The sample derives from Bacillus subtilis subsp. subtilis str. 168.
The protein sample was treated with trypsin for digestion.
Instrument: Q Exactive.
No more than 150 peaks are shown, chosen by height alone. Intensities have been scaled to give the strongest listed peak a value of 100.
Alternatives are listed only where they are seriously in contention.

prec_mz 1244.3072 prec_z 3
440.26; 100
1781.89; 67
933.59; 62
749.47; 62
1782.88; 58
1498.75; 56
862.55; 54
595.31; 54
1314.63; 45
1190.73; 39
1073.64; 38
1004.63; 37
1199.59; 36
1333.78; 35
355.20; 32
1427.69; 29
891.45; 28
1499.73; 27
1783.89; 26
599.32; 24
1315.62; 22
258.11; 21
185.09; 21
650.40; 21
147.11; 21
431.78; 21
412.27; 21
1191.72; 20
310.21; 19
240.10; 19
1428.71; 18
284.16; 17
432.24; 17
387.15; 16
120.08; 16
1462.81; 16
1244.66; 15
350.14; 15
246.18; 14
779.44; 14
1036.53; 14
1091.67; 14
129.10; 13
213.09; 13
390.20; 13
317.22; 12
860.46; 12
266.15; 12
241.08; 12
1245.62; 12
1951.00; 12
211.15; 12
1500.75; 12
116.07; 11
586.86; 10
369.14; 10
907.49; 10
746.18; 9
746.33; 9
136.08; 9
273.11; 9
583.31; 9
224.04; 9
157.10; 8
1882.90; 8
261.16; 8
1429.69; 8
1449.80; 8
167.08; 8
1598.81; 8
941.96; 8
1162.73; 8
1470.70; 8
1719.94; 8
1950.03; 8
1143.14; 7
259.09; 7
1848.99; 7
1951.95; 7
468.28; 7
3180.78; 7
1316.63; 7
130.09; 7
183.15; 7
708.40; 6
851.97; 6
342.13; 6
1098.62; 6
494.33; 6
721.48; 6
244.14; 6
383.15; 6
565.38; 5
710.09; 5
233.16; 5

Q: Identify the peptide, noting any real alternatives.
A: RSPVPIVLAASVE[+14.0157]EQEETPSVAIDYEQAIYDAVK, 85%

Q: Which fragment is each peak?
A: {"440.26": "b4", "1781.89": "y16", "933.59": "b9", "749.47": "b7", "1782.88": "y16 M+1", "1498.75": "y13", "862.55": "b8", "595.31": "y5", "1314.63": "y11", "1190.73": "b12", "1073.64": "b11-H2O", "1004.63": "b10", "1199.59": "y10", "1333.78": "b13", "355.20": "internal PSVA", "1427.69": "y12", "891.45": "y16++", "1783.89": "y16 M+2", "258.11": "internal EQ", "185.09": "internal SP", "650.40": "b6", "147.11": "y1", "431.78": "b8++", "412.27": "a4", "310.21": "internal VPI", "240.10": "internal EQ-H2O", "284.16": "internal SPV", "432.24": "y4", "387.15": "internal EQE", "1462.81": "b14", "350.14": "internal YDA", "246.18": "y2", "779.44": "y7", "1036.53": "y9", "1091.67": "b11", "129.10": "y1-H2O", "317.22": "y3", "860.46": "b16++", "266.15": "internal SPV-H2O", "241.08": "internal EE-H2O", "211.15": "internal PI", "586.86": "b12-H2O++", "369.14": "internal EQE-H2O", "907.49": "y8", "136.08": "immonium Y", "273.11": "internal E[+14.0157]E", "583.31": "internal PSVAID", "157.10": "internal SP-CO", "167.08": "internal SP-H2O", "941.96": "y17++", "1162.73": "a12", "1719.94": "b16", "1950.03": "b18", "259.09": "internal EE", "1848.99": "b17", "468.28": "internal PSVAI", "130.09": "y1-NH3", "183.15": "internal PI-CO", "708.40": "y6", "851.97": "b16-NH3++", "494.33": "internal PIVLA", "244.14": "b2"}

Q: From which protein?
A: Catabolite control protein A (ccpA, P25144), residues 138 to 171.

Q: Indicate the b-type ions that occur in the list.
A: b2, b4, b6, b7, b8, b9, b10, b11, b12, b13, b14, b16, b17 and b18.

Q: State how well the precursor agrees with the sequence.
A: From the calculated m/z, 1244.3069, an error of +0.2 ppm follows.